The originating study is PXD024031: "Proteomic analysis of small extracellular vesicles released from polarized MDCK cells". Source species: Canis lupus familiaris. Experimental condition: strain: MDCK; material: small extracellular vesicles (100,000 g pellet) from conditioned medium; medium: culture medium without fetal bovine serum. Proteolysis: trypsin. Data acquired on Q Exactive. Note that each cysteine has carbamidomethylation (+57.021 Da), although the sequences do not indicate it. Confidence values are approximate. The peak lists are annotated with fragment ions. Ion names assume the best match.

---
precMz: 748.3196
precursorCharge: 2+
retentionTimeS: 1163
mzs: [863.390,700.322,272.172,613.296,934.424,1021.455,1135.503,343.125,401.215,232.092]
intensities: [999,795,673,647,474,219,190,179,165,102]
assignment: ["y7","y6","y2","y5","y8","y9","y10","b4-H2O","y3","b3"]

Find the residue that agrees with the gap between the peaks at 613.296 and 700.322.
Taking the difference yields 87.026, in agreement with serine (S), residue mass 87.032.

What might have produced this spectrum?
SGSENSAYSPDEPR
Reliability: 0.99